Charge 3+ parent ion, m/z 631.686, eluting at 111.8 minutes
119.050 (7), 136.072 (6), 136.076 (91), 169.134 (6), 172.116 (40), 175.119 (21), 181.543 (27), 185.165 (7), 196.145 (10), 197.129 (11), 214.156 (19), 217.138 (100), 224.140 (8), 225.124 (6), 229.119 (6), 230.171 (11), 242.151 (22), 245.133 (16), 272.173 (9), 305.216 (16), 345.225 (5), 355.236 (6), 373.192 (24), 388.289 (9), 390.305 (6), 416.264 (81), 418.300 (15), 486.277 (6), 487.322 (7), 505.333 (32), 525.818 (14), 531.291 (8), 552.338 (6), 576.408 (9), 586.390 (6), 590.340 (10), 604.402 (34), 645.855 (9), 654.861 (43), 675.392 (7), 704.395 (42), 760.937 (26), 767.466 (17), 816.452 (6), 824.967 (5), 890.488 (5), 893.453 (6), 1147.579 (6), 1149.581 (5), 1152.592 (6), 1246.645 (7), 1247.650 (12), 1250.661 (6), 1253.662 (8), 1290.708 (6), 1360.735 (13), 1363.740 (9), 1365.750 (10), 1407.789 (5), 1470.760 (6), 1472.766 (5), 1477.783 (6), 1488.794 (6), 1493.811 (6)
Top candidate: MLQLVEESK(+304.21)DAGIR (99%)
Elemental formula: C75[13C]7H142N20[15N]2O26S
Calculated monoisotopic mass: 1892.0362 Da
Bond coverage: 10 of 13
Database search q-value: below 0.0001
Source protein: Synaptosomal-associated protein 25 (Snap25, P60879)
Location: 32-45
Organism: Mus musculus
Observed mass: 1892.036 Da
Peak identities:
| m/z | ion |
|---|---|
| 217.138 | a2 |
| 416.264 | y4 |
| 654.861 | y9++ |
| 704.395 | y10++ |
| 760.937 | y11++ |
| 373.192 | b3 |
| 242.151 | internal LQ |
| 175.119 | y1 |
| 214.156 | internal LQ-CO |
| 245.133 | b2 |
| 305.216 | whole tag |
| 525.818 | y7++ |
| 590.340 | y8++ |
| 645.855 | y9-H2O++ |
| 531.291 | y5 |
| 1477.783 | b10 |
| 355.236 | internal LQL |
| 229.119 | internal VE |
| 816.452 | y12-NH3++ |
| 486.277 | b4 |
| 1290.708 | y9-H2O |
| 345.225 | y3 |
| 1407.789 | y10 |
| 824.967 | y12++ |

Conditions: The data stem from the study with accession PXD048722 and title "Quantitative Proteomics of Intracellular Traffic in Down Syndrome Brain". Sample origin: Mus musculus. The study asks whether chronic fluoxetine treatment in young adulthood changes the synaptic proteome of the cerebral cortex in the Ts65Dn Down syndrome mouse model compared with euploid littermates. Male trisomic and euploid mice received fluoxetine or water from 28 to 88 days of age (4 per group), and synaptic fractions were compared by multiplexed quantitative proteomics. Digestion protease: trypsin. The peptides were measured on Orbitrap Fusion.